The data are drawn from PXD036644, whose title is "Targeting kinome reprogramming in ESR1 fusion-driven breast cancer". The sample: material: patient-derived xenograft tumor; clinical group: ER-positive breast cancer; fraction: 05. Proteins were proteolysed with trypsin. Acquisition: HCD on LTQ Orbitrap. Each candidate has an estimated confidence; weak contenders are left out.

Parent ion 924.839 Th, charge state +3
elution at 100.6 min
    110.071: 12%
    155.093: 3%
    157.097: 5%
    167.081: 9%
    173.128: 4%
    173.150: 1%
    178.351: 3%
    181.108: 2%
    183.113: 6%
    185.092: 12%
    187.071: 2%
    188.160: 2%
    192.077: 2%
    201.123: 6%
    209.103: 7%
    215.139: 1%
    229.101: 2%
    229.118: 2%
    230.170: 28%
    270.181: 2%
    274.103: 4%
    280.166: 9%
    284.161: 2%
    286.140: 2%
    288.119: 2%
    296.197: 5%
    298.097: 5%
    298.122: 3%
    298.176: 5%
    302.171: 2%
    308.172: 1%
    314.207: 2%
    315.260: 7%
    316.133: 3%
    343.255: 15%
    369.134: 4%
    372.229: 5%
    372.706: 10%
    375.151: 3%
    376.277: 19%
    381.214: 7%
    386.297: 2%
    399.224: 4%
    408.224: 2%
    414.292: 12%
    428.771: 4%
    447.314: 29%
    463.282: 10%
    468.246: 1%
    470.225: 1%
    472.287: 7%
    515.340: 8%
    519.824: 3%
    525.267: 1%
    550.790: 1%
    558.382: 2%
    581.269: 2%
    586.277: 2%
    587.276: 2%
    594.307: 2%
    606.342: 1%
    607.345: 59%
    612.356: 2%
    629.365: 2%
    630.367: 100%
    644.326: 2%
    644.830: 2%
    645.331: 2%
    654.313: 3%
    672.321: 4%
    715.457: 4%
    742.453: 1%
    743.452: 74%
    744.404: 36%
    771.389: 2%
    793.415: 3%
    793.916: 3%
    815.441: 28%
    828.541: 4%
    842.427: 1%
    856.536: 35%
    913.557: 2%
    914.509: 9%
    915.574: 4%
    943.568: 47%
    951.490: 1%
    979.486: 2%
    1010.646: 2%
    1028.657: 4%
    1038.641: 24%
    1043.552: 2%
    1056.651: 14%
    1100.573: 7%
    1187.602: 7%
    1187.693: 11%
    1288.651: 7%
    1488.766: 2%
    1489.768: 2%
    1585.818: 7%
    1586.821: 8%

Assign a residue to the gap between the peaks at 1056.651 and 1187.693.
Difference 131.042, in line with methionine (M) (residue mass 131.040).

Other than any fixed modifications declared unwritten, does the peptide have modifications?
Yes, list a TMT 6/10/11-plex tag on the N-terminus, carbamidomethylation on C20 and a TMT 6/10/11-plex tag on K22.

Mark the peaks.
{"y1 +K[TMT6plex]": 376.277, "y2 +A": 447.314, "y3 +C[Carbamidomethyl]": 607.345, "y4 +H": 744.404, "y4++": 372.706, "y5 +A": 815.441, "y5++": 408.224, "y6 +V": 914.509, "y7 +E": 1043.552, "y8 +G": 1100.573, "y8++": 550.790, "y9 +S": 1187.602, "y9++": 594.307, "y10 +T": 1288.651, "y10++": 644.830, "y12 +SL": 1488.766, "y13 +P": 1585.818, "y13++": 793.415, "b1 +[TMT6plex]-L": 343.255, "b2 +A": 414.292, "b3 +T": 515.340, "b4 +D": 630.367, "b5 +L": 743.452, "b6 +L": 856.536, "b7 +S": 943.568, "b8 +L": 1056.651, "b9 +M": 1187.693, "b4-H2O": 612.356, "b8-H2O": 1038.641, "a1": 315.260, "a2": 386.297, "a5": 715.457, "a6": 828.541, "a7": 915.574, "a8": 1028.657, "int(PS-CO)": 157.097, "int(PS-H2O)": 167.081, "int(LS-CO)": 173.128, "int(AH-CO)": 181.108, "int(LS-H2O)": 183.113, "int(PS)": 185.092, "int(GE)": 187.071, "int(LS)": 201.123, "int(AH)": 209.103, "int(LT)": 215.139, "int(MP)": 229.101, "int(DL)": 229.118, "int(SGE)": 274.103, "int(PSL-H2O)": 280.166, "int(SLT-H2O)": 284.161, "int(GEV)": 286.140, "int(ATD)": 288.119, "int(LLS-H2O)": 296.197, "int(HC[Carbamidomethyl])": 298.097, "int(MPS-H2O)": 298.122, "int(PSL)": 298.176, "int(SLT)": 302.171, "int(VAH)": 308.172, "int(LLS)": 314.207, "int(MPS)": 316.133, "int(AHC[Carbamidomethyl])": 369.134, "int(TSGE)": 375.151, "int(PSLT)": 399.224, "H immonium": 110.071, "cleaved tag": 230.170, "y10++ isotope": 645.331, "y13++ isotope": 793.916, "y12 isotope": 1489.768, "y13 isotope": 1586.821}

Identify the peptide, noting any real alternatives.
[TMT6plex]-LATDLLSLMPSLTSGEVAHC[Carbamidomethyl]AK[TMT6plex]
Certainty: almost certain